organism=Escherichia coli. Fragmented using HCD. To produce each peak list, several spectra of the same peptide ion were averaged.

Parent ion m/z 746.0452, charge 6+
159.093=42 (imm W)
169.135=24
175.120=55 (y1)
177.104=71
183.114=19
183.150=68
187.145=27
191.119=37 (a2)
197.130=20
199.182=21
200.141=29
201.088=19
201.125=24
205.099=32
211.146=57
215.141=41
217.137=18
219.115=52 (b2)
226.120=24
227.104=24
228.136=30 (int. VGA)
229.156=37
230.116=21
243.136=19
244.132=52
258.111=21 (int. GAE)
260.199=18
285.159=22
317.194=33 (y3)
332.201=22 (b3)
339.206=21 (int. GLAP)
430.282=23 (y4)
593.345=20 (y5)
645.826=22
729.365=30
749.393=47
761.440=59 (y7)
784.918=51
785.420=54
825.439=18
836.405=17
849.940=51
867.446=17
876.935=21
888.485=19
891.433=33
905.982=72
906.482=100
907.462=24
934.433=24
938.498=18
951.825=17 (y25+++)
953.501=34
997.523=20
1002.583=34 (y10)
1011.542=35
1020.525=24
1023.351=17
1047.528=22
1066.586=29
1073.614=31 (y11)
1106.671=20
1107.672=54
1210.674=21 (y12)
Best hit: FALLGWVGAEMASGLDPFWRPDVVHAHDWHAGLAPAYLAAR
Confidence: good
Other contenders: none
Mods: none; Theoretical neutral mass: 4470.2273 Da; Intensity explained: 25%; Stretches of unproven order: F1-A2, L4-D16, P17-W29, G32-A34, P35-A36